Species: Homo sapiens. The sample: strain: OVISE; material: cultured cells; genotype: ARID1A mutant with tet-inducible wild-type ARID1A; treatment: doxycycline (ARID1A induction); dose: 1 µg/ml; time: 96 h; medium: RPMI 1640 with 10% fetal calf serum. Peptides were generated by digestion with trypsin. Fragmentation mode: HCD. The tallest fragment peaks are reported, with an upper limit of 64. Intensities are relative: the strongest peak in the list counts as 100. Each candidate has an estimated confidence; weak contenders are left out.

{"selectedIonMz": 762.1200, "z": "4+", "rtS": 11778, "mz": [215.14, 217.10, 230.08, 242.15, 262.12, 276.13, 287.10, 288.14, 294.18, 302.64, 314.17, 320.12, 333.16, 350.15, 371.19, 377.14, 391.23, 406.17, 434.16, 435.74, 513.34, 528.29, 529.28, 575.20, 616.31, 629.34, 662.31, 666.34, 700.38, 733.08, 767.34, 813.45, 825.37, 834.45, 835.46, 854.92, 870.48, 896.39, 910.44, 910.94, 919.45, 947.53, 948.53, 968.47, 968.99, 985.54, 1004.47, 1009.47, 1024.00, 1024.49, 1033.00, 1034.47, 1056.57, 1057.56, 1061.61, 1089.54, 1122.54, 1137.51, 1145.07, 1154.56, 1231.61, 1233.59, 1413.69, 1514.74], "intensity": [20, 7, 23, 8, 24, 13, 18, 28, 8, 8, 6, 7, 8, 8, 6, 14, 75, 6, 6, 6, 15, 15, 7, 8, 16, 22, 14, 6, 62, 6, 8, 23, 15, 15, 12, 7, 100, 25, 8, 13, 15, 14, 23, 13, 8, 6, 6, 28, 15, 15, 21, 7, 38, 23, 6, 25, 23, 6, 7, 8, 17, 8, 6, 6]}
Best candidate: GTFNDGFQIEVQGHTDELWGLATHPFK at M+1 (very likely, 85%)
Elemental formula: C139H198N36O42
Calculated monoisotopic mass: 3043.4464 Da
Share of listed intensity explained: 60%
Backbone bonds with an ion: 13 of 26
Protein: Echinoderm microtubule-associated protein-like 4 (EML4, Q9HC35)
Position in protein: 578-604
Organism: Homo sapiens
Neutral mass: 3044.451 Da (M+1 peak)
Annotated peaks: [(870.48, "y8"), (391.23, "y3"), (700.38, "y6"), (1056.57, "y9"), (288.14, "b3-18"), (1089.54, "y19^2"), (262.12, "int. FN"), (230.08, "int. ND"), (813.45, "y7"), (629.34, "y5"), (1033.00, "y18^2"), (287.10, "int. NDG"), (1024.49, "y18-17^2"), (1024.00, "y18-18^2"), (528.29, "y4"), (377.14, "int. FND"), (276.13, "int. FQ"), (910.94, "y16-17^2 M+1"), (333.16, "int. GFQ"), (575.20, "b6-17"), (242.15, "int. QI"), (910.44, "y16-17^2"), (294.18, "y2"), (854.92, "y15^2"), (1145.07, "y20-17^2"), (320.12, "int. DGF"), (1413.69, "y12"), (435.74, "y8^2"), (371.19, "int. QIE"), (1514.74, "y13")]